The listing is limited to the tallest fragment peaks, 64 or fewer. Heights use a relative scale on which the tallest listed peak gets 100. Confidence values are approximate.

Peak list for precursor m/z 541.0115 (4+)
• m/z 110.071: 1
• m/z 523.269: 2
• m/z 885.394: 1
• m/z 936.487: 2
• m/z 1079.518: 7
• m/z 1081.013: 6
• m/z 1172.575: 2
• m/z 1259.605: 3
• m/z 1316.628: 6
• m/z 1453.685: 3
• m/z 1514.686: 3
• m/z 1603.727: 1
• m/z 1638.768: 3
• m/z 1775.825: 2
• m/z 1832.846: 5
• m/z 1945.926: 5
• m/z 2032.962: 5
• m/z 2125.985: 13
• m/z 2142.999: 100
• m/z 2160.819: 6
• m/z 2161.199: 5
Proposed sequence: QSLGHGQHGSGSGQSPSPSRGR [90%]
PTMs: none; Formula: C85H137N35O32; Calculated mass: 2160.0169 Da; Error: +0.0 ppm; Intensity explained: 23%; Backbone bonds with an ion: 9 of 21; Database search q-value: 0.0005; From protein: Hornerin (HRNR, Q86YZ3); Organism: Homo sapiens; Measured neutral mass: 2160.017 Da
Fragment matches: 110.071 is H immonium, 885.394 is b9-17, 1081.013 is precursor^2+, 1172.575 is y12, 1259.605 is y13, 1316.628 is y14, 1453.685 is y15, 1638.768 is y17, 1775.825 is y18, 1832.846 is y19, 1945.926 is y20, 2032.962 is y21

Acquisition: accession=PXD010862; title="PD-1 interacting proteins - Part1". This one is from Mus musculus. Sample conditions: material: CD4+ effector T cells; extract: Strep-Tactin affinity purification of PD-1 complexes. Cleavage enzyme: trypsin. MS instrument: Orbitrap Fusion Lumos. Multiply charged fragments may be listed at their singly charged m/z, since the data were charge-deconvoluted.